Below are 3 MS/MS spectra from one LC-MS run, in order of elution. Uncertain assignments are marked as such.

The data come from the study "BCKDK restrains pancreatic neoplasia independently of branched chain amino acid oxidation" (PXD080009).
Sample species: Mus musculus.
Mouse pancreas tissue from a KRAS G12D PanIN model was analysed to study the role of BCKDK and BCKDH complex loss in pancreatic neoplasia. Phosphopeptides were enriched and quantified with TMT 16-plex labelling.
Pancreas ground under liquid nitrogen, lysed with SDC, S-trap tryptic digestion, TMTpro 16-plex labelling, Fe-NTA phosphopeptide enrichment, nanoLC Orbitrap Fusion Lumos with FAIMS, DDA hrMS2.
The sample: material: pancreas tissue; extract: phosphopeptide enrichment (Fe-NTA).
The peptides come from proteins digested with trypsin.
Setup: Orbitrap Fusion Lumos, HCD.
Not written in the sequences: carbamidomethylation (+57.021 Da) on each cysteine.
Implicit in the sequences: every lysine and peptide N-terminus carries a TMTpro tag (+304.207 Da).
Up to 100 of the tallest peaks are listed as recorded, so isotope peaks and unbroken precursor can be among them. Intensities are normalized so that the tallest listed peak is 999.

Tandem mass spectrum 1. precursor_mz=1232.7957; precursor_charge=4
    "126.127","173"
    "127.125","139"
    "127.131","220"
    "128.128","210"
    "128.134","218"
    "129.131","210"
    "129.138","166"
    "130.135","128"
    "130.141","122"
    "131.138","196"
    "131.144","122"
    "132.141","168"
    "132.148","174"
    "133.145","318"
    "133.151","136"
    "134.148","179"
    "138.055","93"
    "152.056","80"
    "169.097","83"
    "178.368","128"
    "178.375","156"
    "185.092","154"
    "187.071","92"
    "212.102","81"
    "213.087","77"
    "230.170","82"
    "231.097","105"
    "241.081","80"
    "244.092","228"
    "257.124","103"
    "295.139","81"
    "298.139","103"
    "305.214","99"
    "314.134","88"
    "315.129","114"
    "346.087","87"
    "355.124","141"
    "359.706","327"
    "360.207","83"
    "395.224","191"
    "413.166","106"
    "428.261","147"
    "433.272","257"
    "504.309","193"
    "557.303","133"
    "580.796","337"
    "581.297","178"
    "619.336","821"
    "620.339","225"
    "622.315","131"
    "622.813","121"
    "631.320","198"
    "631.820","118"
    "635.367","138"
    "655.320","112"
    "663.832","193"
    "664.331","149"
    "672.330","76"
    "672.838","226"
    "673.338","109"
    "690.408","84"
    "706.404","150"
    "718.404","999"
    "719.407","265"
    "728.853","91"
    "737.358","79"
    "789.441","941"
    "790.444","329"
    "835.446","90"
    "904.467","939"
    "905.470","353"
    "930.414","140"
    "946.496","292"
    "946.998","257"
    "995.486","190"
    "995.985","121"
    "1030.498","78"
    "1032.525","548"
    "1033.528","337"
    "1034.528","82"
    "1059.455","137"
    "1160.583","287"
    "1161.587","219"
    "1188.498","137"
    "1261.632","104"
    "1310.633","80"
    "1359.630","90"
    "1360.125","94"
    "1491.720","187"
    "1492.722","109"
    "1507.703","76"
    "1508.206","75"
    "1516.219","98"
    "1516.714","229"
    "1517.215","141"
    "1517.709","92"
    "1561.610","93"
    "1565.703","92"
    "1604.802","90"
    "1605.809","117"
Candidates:
* QADVADQQTTELPAENGETENQS(+79.97)PAS(+79.97)EEEKEAKS(+79.97)D: likely, 70%
* QADVADQQTTELPAENGET(+79.97)ENQSPAS(+79.97)EEEKEAKS(+79.97)D: long shot, 10%
Same sequence; the site is what is uncertain.
Ions assigned for the first candidate:
b4: 718.404
b5: 789.441
b6: 904.467
b3: 619.336
b7: 1032.525
b6 iso1: 905.470
b7 iso1: 1033.528
b5 iso1: 790.444
tag reporter: 133.145
b8: 1160.583
b4 iso1: 719.407
b1: 433.272
int DQ: 244.092
b3 iso1: 620.339
tag reporter: 127.131
b8 iso1: 1161.587
tag reporter: 128.134
tag reporter: 128.128
tag reporter: 129.131
tag reporter: 131.138
b2: 504.309
y12-H3PO4²⁺: 995.486
b11: 1491.720
tag reporter: 134.148
tag reporter: 132.148
tag reporter: 126.127
tag reporter: 132.141
tag reporter: 129.138
y4-H3PO4: 706.404
tag reporter: 127.125
y3-H3PO4: 635.367
tag reporter: 133.151
tag reporter: 130.135
tag reporter: 131.144
tag reporter: 130.141
y12-H3PO4²⁺ iso1: 995.985
y8-H2O: 1605.809
int ADQ: 315.129
b11 iso1: 1492.722
int TE: 231.097
b9: 1261.632
int QQ: 257.124
int PAE: 298.139
cleaved tag: 305.214
int AD: 187.071
b12: 1604.802
y5-H3PO4: 835.446
a4: 690.408
int PA: 169.097
b7 iso2: 1034.528
int TE-H2O: 213.087

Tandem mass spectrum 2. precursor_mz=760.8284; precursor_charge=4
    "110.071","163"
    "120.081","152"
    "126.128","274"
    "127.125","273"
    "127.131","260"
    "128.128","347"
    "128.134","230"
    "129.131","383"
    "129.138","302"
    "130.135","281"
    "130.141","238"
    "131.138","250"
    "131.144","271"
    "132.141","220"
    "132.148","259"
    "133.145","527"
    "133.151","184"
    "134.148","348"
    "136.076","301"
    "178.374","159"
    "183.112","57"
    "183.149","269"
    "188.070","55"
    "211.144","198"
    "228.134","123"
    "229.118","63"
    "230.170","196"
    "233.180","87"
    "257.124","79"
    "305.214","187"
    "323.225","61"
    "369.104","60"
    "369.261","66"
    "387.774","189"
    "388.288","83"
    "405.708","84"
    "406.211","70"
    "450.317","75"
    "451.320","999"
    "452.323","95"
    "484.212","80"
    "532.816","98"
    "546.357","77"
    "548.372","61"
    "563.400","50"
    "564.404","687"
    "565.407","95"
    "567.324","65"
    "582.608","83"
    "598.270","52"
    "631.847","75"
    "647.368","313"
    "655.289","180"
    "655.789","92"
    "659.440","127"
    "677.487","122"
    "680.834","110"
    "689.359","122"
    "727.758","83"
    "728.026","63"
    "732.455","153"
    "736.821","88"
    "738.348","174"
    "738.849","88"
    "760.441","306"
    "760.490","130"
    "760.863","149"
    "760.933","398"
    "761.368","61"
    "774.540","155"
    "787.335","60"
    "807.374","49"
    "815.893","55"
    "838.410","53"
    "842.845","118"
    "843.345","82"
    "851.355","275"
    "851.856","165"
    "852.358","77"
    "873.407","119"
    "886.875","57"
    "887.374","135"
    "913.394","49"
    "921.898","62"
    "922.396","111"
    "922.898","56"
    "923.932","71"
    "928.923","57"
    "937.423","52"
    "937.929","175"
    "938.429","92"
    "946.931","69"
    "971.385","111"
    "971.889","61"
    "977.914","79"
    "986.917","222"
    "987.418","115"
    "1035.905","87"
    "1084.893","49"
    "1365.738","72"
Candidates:
* KES(+79.97)ES(+79.97)EDS(+79.97)S(+79.97)DDEPLIK: near certain, 98%
Theoretical neutral mass: 3039.2875 Da
Cleavages seen: 7 of 15
Ions assigned:
y1: 451.320
y2: 564.404
tag reporter: 133.145
tag reporter: 129.131
tag reporter: 134.148
tag reporter: 128.128
tag reporter: 129.138
tag reporter: 130.135
tag reporter: 126.128
tag reporter: 127.125
tag reporter: 131.144
tag reporter: 127.131
tag reporter: 132.148
tag reporter: 131.138
tag reporter: 130.141
tag reporter: 128.134
tag reporter: 132.141
y4²⁺: 387.774
cleaved tag: 305.214
tag reporter: 133.151
b7-H3PO4²⁺: 738.348
y4: 774.540
y3: 677.487
b6-H3PO4²⁺: 680.834
b4-H3PO4²⁺: 532.816
y2 iso1: 565.407
y1 iso1: 452.323
b7-H3PO4²⁺ iso1: 738.849
b1²⁺: 369.261
y7²⁺: 567.324
b7²⁺: 787.335
y11-H3PO4²⁺: 807.374
b12-H3PO4²⁺: 1084.893

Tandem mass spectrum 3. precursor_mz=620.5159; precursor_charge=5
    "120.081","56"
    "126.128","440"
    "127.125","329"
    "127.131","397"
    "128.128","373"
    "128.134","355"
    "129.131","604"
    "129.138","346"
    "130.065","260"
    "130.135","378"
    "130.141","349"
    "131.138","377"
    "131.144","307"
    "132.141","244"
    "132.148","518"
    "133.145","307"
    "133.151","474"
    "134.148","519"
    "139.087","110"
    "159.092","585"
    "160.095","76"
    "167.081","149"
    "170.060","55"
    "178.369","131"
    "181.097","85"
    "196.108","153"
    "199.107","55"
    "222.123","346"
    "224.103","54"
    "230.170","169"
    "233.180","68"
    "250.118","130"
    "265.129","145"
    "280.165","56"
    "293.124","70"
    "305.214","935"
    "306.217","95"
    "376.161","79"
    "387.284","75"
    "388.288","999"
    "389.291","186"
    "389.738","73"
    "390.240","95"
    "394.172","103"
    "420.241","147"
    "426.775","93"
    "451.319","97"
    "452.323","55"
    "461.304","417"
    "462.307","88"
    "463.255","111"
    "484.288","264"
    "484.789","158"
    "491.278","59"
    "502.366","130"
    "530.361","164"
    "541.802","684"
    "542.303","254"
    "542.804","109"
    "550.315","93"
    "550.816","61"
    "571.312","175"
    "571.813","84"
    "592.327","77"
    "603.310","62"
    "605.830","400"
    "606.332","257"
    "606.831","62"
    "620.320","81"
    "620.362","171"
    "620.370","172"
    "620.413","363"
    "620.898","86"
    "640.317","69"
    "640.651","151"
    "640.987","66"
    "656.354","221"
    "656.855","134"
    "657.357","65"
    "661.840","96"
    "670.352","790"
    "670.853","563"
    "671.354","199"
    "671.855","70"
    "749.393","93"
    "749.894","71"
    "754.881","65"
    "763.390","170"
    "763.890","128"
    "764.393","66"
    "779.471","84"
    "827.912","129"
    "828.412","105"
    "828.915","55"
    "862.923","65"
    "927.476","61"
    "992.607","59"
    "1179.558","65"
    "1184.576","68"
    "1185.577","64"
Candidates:
* DKDDQEWESTS(+79.97)PPKPTVF: toss-up, 60%
* DKDDQEWES(+79.97)TSPPKPTVF: long shot, 35%
* DKDDQEWEST(+79.97)SPPKPTVF: long shot, 5%
Same sequence; the site is what is uncertain.
Ions assigned for the first candidate:
cleaved tag: 305.214
b6²⁺: 670.352
b4²⁺: 541.802
tag reporter: 129.131
imm. W: 159.092
b6²⁺ iso1: 670.853
tag reporter: 134.148
tag reporter: 132.148
tag reporter: 133.151
tag reporter: 126.128
b5²⁺: 605.830
tag reporter: 127.131
tag reporter: 130.135
tag reporter: 131.138
tag reporter: 128.128
tag reporter: 128.134
tag reporter: 130.141
tag reporter: 129.138
tag reporter: 127.125
tag reporter: 133.145
tag reporter: 131.144
b3²⁺: 484.288
b5²⁺ iso1: 606.332
b4²⁺ iso1: 542.303
tag reporter: 132.141
b6²⁺ iso2: 671.354
b7²⁺: 763.390
b3²⁺ iso1: 484.789
b1: 420.241
b8²⁺: 827.912
b7²⁺ iso1: 763.890
y4: 463.255
b4²⁺ iso2: 542.804
b8²⁺ iso1: 828.412
b6-NH3²⁺: 661.840
cleaved tag iso1: 306.217
b2²⁺: 426.775
imm. W iso1: 160.095
b6²⁺ iso3: 671.855
b7²⁺ iso2: 764.393
b7-NH3²⁺: 754.881
b9-NH3²⁺: 862.923
b5²⁺ iso2: 606.831
y6: 992.607
imm. F: 120.081
b8²⁺ iso2: 828.915